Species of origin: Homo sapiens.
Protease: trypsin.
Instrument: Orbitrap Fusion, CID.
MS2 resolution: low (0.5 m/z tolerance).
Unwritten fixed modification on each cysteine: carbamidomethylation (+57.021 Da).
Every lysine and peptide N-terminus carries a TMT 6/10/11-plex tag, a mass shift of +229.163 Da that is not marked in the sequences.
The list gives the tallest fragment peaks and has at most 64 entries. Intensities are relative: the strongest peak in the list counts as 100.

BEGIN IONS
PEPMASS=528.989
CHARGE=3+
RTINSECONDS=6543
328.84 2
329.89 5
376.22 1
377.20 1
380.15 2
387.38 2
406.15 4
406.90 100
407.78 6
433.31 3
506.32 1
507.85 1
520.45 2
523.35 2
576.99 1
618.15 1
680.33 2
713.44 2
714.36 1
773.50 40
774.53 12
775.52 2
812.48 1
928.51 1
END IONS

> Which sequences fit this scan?
1) FVTPVPGPQGK	near certain

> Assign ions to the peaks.
433.31 -> y2 | 329.89 -> y4++ | 812.48 -> y6 | 406.90 -> y6++ | 773.50 -> b5 | 387.38 -> b5++ | 774.53 -> b5 iso1

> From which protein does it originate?
Zinc finger protein 609 (ZNF609, O15014), residues 74 to 84.

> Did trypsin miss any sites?
No missed cleavages.

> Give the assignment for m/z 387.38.
The m/z 387.38 peak is b5++, meaning the first 5 residues (FVTPV), charge 2+.

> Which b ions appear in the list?
b5.